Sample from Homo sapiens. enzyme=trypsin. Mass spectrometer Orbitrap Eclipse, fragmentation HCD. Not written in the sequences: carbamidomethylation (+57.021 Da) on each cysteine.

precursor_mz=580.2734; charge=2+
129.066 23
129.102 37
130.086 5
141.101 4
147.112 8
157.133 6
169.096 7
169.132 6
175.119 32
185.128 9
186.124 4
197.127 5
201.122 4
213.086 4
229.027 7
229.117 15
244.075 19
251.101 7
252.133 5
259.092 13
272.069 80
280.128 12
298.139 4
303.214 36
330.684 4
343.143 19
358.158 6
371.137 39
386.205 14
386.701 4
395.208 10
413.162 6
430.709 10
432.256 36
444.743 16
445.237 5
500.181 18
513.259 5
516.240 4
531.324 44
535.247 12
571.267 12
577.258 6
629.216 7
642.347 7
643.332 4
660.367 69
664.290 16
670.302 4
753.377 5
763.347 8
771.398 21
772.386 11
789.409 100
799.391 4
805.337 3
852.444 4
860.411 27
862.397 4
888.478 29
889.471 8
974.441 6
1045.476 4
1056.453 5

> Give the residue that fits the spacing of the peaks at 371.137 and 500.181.
gap=129.044; residue=glutamate (E); residue mass=129.043

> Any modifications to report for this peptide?
Yes, it is modified: cyclisation to pyroglutamate on the N-terminus.

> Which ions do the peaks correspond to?
y1 175.119, internal-VE-CO 201.122, internal-VE 229.117, a2 244.075, internal-EE 259.092, b2 272.069, y2 303.214, y5^2 330.684, a3 343.143, internal-VEE 358.158, b3 371.137, y6-H2O^2 386.205, y6^2 395.208, y3 432.256, y7^2 444.743, b4 500.181, y8-NH3^2 516.240, y4 531.324, prec-H2O^2 571.267, b5 629.216, y5 660.367, y6-H2O 771.398, y6-NH3 772.386, y6 789.409, y7 888.478

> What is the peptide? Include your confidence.
* (-17.03)-QCVEEVEKR: very strong, 99%